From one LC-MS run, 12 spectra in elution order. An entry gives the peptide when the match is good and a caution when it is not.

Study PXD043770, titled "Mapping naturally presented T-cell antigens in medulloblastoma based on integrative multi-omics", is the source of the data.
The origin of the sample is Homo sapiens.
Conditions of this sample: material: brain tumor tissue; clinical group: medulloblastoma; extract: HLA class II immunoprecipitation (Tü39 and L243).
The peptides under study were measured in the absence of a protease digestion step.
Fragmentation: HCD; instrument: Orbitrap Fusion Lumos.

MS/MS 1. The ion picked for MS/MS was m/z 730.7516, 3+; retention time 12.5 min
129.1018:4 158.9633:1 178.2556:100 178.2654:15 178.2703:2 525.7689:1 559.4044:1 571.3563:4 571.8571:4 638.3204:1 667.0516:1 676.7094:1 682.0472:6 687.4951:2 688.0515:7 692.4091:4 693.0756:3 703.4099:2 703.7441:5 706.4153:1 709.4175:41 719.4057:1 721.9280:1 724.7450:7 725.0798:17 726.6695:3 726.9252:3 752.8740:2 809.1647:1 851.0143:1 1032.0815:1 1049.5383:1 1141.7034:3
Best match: DM(ox)KVRKSSTPEEVKKRKK
Conf.: fairly confident
Theoretical neutral mass: 2189.2314 Da
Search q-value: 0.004
Stretches of unproven order: M2-V4, R5-T9, P10-E11, E12-V13, K15-K18
Marked peaks: 129.10 (y_1-H2O), 559.40 (y_4), 571.36 (y_9++), 571.86 (y_9++ iso1), 638.32 (b_11++), 687.50 (y_5), 692.41 (y_17+++), 709.42 (p-CH4SO+++), 724.75 (p-H2O+++), 725.08 (p-NH3+++), 851.01 (y_14++), 1049.54 (b_9), 1141.70 (y_9)

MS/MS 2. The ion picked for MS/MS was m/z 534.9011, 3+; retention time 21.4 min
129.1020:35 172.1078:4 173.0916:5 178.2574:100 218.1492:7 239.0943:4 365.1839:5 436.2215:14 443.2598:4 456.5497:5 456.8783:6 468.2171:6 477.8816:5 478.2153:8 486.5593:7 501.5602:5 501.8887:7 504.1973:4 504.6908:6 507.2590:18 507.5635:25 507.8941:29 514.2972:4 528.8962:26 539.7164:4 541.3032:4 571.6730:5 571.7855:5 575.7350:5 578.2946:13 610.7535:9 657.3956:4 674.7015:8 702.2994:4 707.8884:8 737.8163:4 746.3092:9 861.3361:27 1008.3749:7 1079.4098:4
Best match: QAERYDDM(ox)ASAMKA
Conf.: fairly confident
Theoretical neutral mass: 1601.6814 Da
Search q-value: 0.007
Stretches of unproven order: E3-M8, S10-M12, K13-A14
Marked peaks: 172.11 (a_2), 218.15 (y_2), 468.22 (b_4-NH3), 504.20 (b_8-H2O++), 504.69 (b_8-NH3++), 507.26 (y_5), 528.90 (p-H2O+++), 539.72 (b_9-H2O++), 578.29 (y_6), 702.30 (y_12++), 737.82 (y_13++), 746.31 (b_6-NH3), 861.34 (b_7-NH3), 1008.37 (b_8-NH3), 1079.41 (b_9-NH3)

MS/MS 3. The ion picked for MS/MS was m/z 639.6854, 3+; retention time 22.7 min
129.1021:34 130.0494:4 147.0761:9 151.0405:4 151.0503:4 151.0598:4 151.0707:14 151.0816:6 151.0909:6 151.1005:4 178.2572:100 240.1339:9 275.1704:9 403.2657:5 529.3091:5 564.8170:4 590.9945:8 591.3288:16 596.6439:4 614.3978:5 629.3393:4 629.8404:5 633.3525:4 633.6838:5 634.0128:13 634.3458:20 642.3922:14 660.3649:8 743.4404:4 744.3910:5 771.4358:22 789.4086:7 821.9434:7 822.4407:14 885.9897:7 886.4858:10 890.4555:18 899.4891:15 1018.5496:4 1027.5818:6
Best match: RVVSSIEQKTEGAEKKQ
Conf.: confident
Theoretical neutral mass: 1916.0327 Da
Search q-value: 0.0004
Stretches of unproven order: R1-S5, G12-E14
Marked peaks: 130.05 (y_1-NH3), 147.08 (y_1), 275.17 (y_2), 403.27 (y_3), 529.31 (b_5), 564.82 (b_10++), 614.40 (a_6), 629.34 (b_11++), 629.84 (b_11++ iso1), 633.68 (p-H2O+++), 634.01 (p-NH3+++), 634.35 (p-NH3+++ iso1), 642.39 (b_6), 660.36 (y_6), 743.44 (a_7), 771.44 (b_7), 789.41 (y_7), 821.94 (b_15++), 822.44 (y_15-H2O++), 885.99 (b_16++), 886.49 (b_16++ iso1), 890.46 (y_8), 899.49 (b_8), 1018.55 (y_9), 1027.58 (b_9)

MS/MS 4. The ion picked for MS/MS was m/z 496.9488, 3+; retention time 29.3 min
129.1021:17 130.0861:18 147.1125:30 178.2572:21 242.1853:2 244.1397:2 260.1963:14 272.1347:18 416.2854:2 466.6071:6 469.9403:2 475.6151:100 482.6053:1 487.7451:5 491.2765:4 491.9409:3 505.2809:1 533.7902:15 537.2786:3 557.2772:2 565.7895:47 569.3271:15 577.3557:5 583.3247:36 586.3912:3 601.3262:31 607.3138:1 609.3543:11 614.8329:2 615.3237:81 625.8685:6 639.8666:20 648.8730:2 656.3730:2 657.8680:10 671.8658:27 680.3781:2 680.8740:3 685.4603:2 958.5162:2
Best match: RDM(ox)RQTVAVGVIK
Conf.: confident
Theoretical neutral mass: 1487.8242 Da
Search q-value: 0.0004
Stretches of unproven order: R1-D2, M3-T6
Marked peaks: 129.10 (y_1-H2O), 130.09 (y_1-NH3), 147.11 (y_1), 242.19 (y_2-H2O), 244.14 (a_2), 260.20 (y_2), 272.13 (b_2), 416.29 (y_4), 475.62 (p-CH4SO+++), 487.75 (b_8++), 491.28 (p-NH3+++), 537.28 (b_9++), 557.28 (b_10-NH3++), 565.79 (b_10++), 577.36 (y_11-CH4SO++), 586.39 (y_6), 609.35 (y_11++), 615.32 (b_11++), 657.87 (y_12-H2O++), 671.87 (b_12++), 685.46 (y_7)

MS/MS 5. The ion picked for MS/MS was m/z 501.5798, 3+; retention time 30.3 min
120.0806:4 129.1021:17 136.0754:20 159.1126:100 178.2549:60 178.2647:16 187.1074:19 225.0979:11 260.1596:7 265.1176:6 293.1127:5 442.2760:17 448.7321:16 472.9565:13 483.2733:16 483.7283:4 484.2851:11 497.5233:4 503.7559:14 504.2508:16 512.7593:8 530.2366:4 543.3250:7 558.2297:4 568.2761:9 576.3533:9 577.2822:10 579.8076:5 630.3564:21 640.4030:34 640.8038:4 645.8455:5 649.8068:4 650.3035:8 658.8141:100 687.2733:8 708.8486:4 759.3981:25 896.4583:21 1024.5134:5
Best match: SVYEQHESTPLRG
Conf.: confident
Theoretical neutral mass: 1501.7161 Da
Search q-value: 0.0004
Stretches of unproven order: S1-V2, P10-G13
Marked peaks: 136.08 (immonium Y), 159.11 (a_2), 187.11 (b_2), 265.12 (int. YE-CO), 293.11 (int. YE), 442.28 (y_4), 448.73 (y_8++), 503.76 (y_9-H2O++), 504.25 (y_9-NH3++), 512.76 (y_9++), 543.33 (y_5), 558.23 (int. YEQH), 568.28 (y_10-H2O++), 577.28 (y_10++), 630.36 (y_6), 649.81 (y_11-H2O++), 650.30 (y_11-NH3++), 658.81 (y_11++), 759.40 (y_7), 896.46 (y_8), 1024.51 (y_9)

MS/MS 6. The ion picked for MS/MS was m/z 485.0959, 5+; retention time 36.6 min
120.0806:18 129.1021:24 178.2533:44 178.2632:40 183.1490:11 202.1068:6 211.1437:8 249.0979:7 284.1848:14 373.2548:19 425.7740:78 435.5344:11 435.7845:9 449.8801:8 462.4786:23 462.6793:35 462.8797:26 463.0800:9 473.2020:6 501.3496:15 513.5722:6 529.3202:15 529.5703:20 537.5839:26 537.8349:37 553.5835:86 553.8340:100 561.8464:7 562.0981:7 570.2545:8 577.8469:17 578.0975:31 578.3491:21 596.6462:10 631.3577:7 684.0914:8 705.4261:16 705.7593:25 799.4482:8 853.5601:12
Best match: IPPPYDKKKRM(ox)VVPAALKVVR
Conf.: fairly confident
Theoretical neutral mass: 2420.4454 Da
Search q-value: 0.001
Stretches of unproven order: P4-V13, P14-L17, V19-R21
Marked peaks: 183.15 (a_2), 211.14 (b_2), 373.25 (y_3), 462.48 (y_20^5), 462.68 (y_20^5 iso1), 462.88 (y_20^5 iso2), 463.08 (y_20^5 iso3), 501.35 (y_4), 705.43 (y_18+++), 705.76 (y_18+++ iso1), 853.56 (y_8)

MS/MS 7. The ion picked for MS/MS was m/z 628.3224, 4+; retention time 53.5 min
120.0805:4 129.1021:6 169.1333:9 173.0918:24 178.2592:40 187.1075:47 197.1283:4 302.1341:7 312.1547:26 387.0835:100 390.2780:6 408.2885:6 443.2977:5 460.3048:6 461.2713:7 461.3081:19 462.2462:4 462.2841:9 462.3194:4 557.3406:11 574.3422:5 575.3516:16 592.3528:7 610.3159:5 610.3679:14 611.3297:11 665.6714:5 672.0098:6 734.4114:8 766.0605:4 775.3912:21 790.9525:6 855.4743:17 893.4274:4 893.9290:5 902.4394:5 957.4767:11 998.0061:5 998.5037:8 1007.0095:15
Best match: DDGTGQKQIWRIEGSNKVPVDPA
Conf.: tentative
Marked peaks: 187.11 (y_2), 302.13 (y_3), 312.15 (int. PVD), 775.39 (b_21+++), 893.43 (b_16++), 893.93 (b_16++ iso1), 957.48 (b_17++), 998.01 (b_18-H2O++), 998.50 (b_18-NH3++), 1007.01 (b_18++)

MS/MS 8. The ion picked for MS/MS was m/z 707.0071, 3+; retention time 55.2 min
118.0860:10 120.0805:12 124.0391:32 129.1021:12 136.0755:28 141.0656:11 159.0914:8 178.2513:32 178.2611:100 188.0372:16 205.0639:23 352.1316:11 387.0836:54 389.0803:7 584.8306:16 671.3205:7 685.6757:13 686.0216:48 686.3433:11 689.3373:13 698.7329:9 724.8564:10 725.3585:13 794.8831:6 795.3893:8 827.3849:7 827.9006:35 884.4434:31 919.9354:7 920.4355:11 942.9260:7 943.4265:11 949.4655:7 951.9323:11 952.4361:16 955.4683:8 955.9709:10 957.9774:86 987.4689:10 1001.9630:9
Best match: GM(ox)FLYEYARRHPDYSVV
Conf.: fairly confident
Theoretical neutral mass: 2117.9993 Da
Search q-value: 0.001
Stretches of unproven order: G1-M2, Y5-S15
Marked peaks: 118.09 (y_1), 120.08 (immonium F), 136.08 (immonium Y), 141.07 (b_2-CH4SO), 205.06 (b_2), 352.13 (b_3), 685.68 (p-CH4SO+++), 827.90 (y_13++), 884.44 (y_14++), 942.93 (b_15-H2O++), 943.43 (b_15-NH3++), 949.47 (y_15-NH3++), 951.93 (b_15++), 952.44 (b_15++ iso1), 955.47 (y_8-NH3), 957.98 (y_15++)

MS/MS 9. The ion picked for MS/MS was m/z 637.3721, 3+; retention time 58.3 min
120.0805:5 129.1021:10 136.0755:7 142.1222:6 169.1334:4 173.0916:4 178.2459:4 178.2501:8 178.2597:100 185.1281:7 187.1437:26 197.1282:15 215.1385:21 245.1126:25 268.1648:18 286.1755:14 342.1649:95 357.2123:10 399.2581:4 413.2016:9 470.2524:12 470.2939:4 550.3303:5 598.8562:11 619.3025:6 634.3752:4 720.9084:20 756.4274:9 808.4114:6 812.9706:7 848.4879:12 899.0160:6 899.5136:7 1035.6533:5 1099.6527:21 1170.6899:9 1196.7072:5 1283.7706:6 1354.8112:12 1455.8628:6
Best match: ITALAPSTM(ox)KIKIIAPPE
Conf.: fairly confident
Theoretical neutral mass: 1909.0958 Da
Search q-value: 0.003
Stretches of unproven order: P6-I14, P17-E18
Marked peaks: 173.09 (int. TA), 185.13 (int. AL), 187.14 (a_2), 197.13 (b_2-H2O), 215.14 (b_2), 245.11 (y_2), 268.16 (b_3-H2O), 286.18 (b_3), 342.16 (y_3), 357.21 (int. TALA), 399.26 (b_4), 413.20 (y_4), 470.29 (b_5), 720.91 (y_13++), 756.43 (y_14++), 812.97 (y_15++), 848.49 (y_16++), 899.02 (y_17++), 899.51 (y_17++ iso1)

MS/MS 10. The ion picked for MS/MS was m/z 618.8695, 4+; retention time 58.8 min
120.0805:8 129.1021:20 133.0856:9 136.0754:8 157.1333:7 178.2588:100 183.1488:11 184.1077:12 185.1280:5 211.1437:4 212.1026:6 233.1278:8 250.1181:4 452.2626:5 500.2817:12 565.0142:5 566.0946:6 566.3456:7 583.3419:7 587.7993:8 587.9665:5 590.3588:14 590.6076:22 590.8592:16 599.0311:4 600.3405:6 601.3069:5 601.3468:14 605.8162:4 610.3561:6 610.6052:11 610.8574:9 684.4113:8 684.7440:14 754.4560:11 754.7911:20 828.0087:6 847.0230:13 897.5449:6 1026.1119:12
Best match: NPPIGTVTPALKLTKTIQVPQQK
Conf.: tentative
Marked peaks: 129.10 (y_1-H2O), 184.11 (a_2), 212.10 (b_2), 500.28 (y_4), 565.01 (y_15+++), 566.09 (y_21++++), 566.35 (y_21++++ iso1), 590.36 (y_22++++), 590.61 (y_22++++ iso1), 590.86 (y_22++++ iso2), 684.41 (y_19+++), 684.74 (y_19+++ iso1), 754.46 (y_21+++), 754.79 (y_21+++ iso1), 847.02 (y_15++), 897.54 (y_16++), 1026.11 (y_19++)

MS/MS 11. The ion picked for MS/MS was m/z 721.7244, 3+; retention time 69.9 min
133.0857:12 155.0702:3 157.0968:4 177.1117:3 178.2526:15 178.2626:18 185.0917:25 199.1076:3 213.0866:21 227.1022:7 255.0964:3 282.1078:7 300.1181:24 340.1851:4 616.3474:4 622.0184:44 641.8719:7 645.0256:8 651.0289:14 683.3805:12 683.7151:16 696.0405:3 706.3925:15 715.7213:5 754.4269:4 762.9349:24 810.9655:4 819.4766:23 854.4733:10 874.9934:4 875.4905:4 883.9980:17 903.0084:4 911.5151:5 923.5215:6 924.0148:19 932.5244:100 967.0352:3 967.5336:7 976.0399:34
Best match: DPSPELLEFTSARYIRLR
Conf.: fairly confident
Theoretical neutral mass: 2162.1484 Da
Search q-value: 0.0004
Stretches of unproven order: F9-R18
Marked peaks: 185.09 (a_2), 199.11 (int. PE-CO), 213.09 (b_2), 227.10 (int. PE), 282.11 (b_3-H2O), 300.12 (b_3), 340.19 (int. PEL), 622.02 (y_15+++), 641.87 (y_10++), 651.03 (y_16+++), 683.38 (y_17+++), 683.72 (y_17+++ iso1), 706.39 (y_11++), 715.72 (p-H2O+++), 754.43 (y_12-NH3++), 762.93 (y_12++), 810.97 (y_13-NH3++), 819.48 (y_13++), 874.99 (y_14-H2O++), 875.49 (y_14-NH3++), 884.00 (y_14++), 923.52 (y_15-H2O++), 924.01 (y_15-NH3++), 932.52 (y_15++), 967.04 (y_16-H2O++), 967.53 (y_16-NH3++), 976.04 (y_16++)

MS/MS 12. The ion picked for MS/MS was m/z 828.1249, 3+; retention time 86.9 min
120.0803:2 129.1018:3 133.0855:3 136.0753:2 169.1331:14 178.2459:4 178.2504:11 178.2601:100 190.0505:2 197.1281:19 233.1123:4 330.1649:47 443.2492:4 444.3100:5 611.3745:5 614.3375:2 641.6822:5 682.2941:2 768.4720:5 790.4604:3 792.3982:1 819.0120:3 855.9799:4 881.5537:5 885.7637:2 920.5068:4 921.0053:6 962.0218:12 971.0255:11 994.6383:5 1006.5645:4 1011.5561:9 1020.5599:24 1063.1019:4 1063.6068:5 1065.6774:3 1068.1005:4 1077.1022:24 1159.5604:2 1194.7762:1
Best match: (ac)-ASKRALVILAKGAEEMETVIPVD
Conf.: fairly confident
Alternatives: ASK(ac)RALVILAKGAEEMETVIPVD - doubtful
The site of the modification is ambiguous.
Theoretical neutral mass: 2481.3513 Da
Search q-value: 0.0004
Stretches of unproven order: A1-V7, K11-E15, V22-D23
Marked peaks (best match): 169.13 (int. PV-CO), 197.13 (int. PV), 233.11 (y_2), 330.16 (y_3), 443.25 (y_4), 768.47 (b_7), 790.46 (b_15++), 792.40 (y_15-H2O++), 855.98 (b_16++), 881.55 (b_8), 920.51 (b_17++), 921.01 (b_17++ iso1), 962.02 (b_18-H2O++), 971.03 (b_18++), 994.64 (b_9), 1011.56 (b_19-H2O++), 1020.56 (b_19++), 1065.68 (b_10), 1068.10 (b_20-H2O++), 1077.10 (b_20++)